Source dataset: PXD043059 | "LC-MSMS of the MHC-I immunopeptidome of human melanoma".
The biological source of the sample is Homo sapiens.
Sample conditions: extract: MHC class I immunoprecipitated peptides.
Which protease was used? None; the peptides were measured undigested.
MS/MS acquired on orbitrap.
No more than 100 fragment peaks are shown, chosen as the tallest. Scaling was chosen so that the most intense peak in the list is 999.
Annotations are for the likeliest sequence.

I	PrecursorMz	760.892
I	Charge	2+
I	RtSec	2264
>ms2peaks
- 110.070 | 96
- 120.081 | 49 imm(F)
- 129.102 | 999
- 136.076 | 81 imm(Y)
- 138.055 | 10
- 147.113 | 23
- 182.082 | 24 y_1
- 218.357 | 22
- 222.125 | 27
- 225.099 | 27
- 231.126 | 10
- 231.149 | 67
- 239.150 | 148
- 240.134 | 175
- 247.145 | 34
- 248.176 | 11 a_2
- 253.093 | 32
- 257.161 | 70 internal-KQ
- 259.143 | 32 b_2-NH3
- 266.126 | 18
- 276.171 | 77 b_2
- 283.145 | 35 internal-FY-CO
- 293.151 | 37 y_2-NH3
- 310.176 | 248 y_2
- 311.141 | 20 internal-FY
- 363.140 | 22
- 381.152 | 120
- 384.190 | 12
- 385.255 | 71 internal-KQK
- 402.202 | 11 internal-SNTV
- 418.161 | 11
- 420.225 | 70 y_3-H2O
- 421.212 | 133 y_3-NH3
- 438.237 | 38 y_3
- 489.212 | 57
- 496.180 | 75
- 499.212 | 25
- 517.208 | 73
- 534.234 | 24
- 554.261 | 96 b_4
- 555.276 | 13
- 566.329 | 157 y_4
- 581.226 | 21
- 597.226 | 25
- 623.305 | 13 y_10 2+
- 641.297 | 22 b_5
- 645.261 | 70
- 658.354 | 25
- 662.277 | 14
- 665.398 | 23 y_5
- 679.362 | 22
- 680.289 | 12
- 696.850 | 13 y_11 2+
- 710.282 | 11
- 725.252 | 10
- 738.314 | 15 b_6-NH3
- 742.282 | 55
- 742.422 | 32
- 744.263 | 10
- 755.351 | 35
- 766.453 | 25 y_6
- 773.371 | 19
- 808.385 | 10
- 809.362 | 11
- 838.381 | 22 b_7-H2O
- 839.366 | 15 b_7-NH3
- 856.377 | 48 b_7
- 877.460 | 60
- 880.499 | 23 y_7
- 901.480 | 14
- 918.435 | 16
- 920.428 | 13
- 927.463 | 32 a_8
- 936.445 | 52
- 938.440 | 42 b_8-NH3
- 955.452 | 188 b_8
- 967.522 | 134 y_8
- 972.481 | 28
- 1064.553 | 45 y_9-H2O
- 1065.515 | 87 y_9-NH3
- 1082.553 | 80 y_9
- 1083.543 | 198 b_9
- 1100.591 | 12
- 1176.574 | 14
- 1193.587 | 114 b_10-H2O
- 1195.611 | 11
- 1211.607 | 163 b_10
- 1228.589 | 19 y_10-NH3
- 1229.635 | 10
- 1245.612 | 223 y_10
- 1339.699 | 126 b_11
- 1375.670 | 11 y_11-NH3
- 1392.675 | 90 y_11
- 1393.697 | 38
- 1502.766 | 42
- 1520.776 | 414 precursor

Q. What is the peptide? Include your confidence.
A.
  KFYDSNTVKQKY	confident

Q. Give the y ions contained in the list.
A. y1, y2, y3, y4, y5, y6, y7, y8, y9, y10 and y11.

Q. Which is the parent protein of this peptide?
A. Serine/threonine-protein kinase PAK 2 (PAK2, Q13177), residues 128 to 139.

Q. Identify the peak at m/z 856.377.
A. Identity of m/z 856.377: b_7 - the first 7 residues (KFYDSNT), charge 1+.